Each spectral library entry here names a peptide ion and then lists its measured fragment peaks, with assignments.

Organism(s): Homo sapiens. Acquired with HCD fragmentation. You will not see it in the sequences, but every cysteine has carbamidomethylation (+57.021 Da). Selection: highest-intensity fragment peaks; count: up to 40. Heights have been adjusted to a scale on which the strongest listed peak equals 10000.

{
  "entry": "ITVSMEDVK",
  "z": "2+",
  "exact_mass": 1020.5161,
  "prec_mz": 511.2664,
  "mzs": [72.081, 74.061, 84.082, 86.097, 120.080, 129.102, 130.086, 133.043, 136.076, 142.123, 147.113, 152.107, 173.129, 187.144, 197.129, 201.124, 215.085, 215.139, 229.119, 231.097, 246.181, 263.069, 291.166, 296.197, 361.208, 376.116, 460.239, 463.149, 479.266, 490.247, 559.346, 562.217, 621.287, 694.366, 708.323, 779.429, 807.387, 823.427, 908.440, 910.439],
  "intensities": [2996, 204, 581, 10000, 385, 1166, 525, 259, 556, 791, 1008, 163, 947, 2183, 1141, 1221, 405, 1674, 167, 189, 1019, 174, 220, 195, 533, 204, 176, 539, 223, 232, 190, 518, 409, 187, 2173, 174, 2335, 176, 1742, 760],
  "assignment": ["immonium V", "immonium T", "immonium K-NH3", "immonium L/I", "", "y1-H2O", "y1-NH3", "", "", "", "y1", "", "internal TV-CO", "a2", "b2-H2O", "internal TV", "", "b2", "", "", "y2", "", "", "b3-H2O", "y3", "internal MED", "", "internal SMED", "", "y4", "", "", "y5", "", "y6", "", "y7", "", "y8", ""]
}
Reliability: near certain

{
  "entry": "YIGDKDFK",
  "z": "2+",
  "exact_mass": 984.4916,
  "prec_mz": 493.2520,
  "mzs": [110.071, 120.080, 129.102, 130.086, 136.075, 147.112, 175.119, 203.121, 226.117, 249.159, 276.169, 277.153, 283.139, 294.181, 301.148, 322.186, 398.166, 409.207, 411.720, 416.177, 495.237, 529.261, 535.248, 537.303, 552.311, 553.320, 563.246, 581.260, 590.349, 652.323, 667.352, 674.317, 675.308, 691.341, 692.324, 709.350, 768.405, 822.433, 839.426, 879.424],
  "intensities": [522, 783, 3408, 822, 9360, 1503, 917, 274, 410, 10000, 483, 1259, 463, 5273, 450, 612, 1083, 1224, 608, 2595, 237, 646, 279, 1630, 246, 478, 1442, 211, 234, 488, 561, 700, 237, 665, 1987, 9873, 580, 1853, 236, 212],
  "assignment": ["", "immonium F", "y1-H2O", "y1-NH3", "immonium Y", "y1", "", "", "", "a2", "y2-H2O", "b2", "", "y2", "internal GDK", "", "", "y3", "y7++", "internal GDKD", "", "", "", "y4", "", "", "", "", "", "y5", "", "b6-H2O", "", "y6-H2O", "b6", "y6", "", "y7", "", ""]
}
Reliability: near certain